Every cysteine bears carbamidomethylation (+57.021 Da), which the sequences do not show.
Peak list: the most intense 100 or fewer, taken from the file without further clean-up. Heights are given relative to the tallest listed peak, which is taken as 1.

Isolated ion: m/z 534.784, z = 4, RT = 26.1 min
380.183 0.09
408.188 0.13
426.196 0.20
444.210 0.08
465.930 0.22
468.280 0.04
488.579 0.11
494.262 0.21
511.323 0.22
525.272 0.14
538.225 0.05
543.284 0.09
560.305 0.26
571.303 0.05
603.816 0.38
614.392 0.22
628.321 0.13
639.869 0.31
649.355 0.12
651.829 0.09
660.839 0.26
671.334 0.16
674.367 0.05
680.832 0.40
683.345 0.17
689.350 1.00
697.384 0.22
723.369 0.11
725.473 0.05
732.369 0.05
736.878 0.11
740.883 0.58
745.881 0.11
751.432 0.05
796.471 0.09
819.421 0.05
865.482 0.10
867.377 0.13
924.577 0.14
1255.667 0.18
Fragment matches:
y5 614.392
y6 +H 751.432
y7 +N 865.482
y9 2+ +EF 571.303
y10 +N 1255.667
y10 2+ 628.321
y12 2+ +PQ 740.883
y12 3+ 494.262
b5 444.210
b6 +V 543.284
y11-H2O 2+ 683.345
y12-NH3 2+ 732.369
b5-H2O 426.196
b6-H2O 525.272
int. PELK 468.280
Call: EGGSIVLPQNEFNHPELKK
Match confidence: 90%
PTMs: none
Elemental formula: C95H150N26O30
Share of listed intensity explained: 32%
Bonds covered: 8 of 18
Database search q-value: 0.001

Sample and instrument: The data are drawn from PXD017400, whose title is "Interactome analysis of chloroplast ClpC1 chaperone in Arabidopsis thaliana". The sample comes from Arabidopsis thaliana. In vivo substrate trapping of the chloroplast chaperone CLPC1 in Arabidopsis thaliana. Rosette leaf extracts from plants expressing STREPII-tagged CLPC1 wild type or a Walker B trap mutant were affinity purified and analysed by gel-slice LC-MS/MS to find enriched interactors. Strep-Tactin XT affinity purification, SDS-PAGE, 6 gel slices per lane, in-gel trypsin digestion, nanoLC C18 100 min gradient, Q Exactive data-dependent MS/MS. Conditions of this sample: material: rosette leaf, StrepTactin affinity eluate. Enzymatic digestion was performed using trypsin. Instrument | Q Exactive.